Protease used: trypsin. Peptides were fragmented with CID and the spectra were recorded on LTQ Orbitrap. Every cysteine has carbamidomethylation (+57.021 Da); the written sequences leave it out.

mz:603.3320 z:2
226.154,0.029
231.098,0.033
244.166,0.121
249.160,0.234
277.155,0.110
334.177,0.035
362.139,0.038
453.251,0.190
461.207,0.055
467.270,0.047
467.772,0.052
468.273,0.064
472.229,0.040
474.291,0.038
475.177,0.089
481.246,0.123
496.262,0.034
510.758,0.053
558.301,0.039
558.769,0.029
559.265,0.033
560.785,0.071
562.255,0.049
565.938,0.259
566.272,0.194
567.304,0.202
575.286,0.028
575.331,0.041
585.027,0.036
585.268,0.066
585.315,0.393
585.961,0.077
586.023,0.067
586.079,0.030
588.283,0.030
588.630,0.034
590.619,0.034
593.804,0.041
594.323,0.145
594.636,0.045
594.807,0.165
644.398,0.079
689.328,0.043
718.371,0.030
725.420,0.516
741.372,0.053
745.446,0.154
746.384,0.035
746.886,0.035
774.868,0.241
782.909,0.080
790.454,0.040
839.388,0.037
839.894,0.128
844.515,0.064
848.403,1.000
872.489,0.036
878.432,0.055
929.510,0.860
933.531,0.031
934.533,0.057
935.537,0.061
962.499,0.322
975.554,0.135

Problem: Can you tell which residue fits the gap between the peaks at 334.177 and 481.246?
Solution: The step is 147.069; phenylalanine (F) has residue mass 147.068 and matches it.

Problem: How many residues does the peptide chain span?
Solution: Residues: 11.

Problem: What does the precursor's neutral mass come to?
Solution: In daltons, 1204.649, from (m/z − 1.00728) × 2.

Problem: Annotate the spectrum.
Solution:
226.154: y2-H2O
244.166: y2
249.160: a2
277.155: b2
334.177: b3
453.251: a4
481.246: b4
594.323: p-H2O++
725.420: y7
790.454: b7
872.489: y8
929.510: y9
962.499: b9

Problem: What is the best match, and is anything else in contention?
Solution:
* YIGFPLVGDPK: 99%

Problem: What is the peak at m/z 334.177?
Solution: m/z 334.177 is labelled b3, which refers to the first 3 residues (YIG), charge 1+.

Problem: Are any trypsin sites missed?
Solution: Zero.